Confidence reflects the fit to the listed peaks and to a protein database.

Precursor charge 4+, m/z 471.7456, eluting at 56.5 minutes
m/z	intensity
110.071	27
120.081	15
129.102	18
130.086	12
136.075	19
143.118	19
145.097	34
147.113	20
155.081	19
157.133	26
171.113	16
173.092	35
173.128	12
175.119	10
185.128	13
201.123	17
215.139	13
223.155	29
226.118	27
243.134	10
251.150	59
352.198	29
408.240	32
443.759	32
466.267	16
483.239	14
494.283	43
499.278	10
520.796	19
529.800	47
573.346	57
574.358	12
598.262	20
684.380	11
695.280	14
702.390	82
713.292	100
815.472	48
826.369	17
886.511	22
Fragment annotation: {"147.113": "y1+ +K", "573.346": "y5+", "702.390": "y6+ +E", "815.472": "y7+ +L", "408.240": "y7++", "886.511": "y8+ +A", "443.759": "y8++", "494.283": "y9++ +T", "529.800": "y10++ +A", "251.150": "b2+ +HL", "352.198": "b3+ +T", "483.239": "b4+ +M", "598.262": "b5+ +D", "713.292": "b6+ +D", "826.369": "b7+ +L", "129.102": "y1-H2O+", "130.086": "y1-NH3+", "684.380": "y6-H2O+", "520.796": "y10-H2O++", "695.280": "b6-H2O+", "223.155": "a2+", "145.097": "AT-CO internal", "155.081": "AT-H2O internal", "157.133": "LA-CO internal", "173.092": "AT internal", "185.128": "LA internal", "215.139": "LT internal", "243.134": "LE internal", "110.071": "imm. H"}
Sequence: HLTMDDLATALEGNRVK
Confidence: 0.99
Alternatives: none in contention
Explained intensity: 84%
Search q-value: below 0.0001
Organism: Mus musculus
Precursor neutral mass: 1882.953 Da
Residues whose order the peaks leave open: H1-L2, G13-V16

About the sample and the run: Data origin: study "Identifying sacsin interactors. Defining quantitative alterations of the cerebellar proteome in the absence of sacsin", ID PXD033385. Species in the dataset: Homo sapiens and Mus musculus. Conditions of this sample: strain: C57BL/6; material: cerebellum; genotype: Sacs knockout; extract: whole tissue lysate (8 M urea); method: Orbitrap Exploris 480. Cleavage enzyme: trypsin. Fragmentation was carried out by HCD.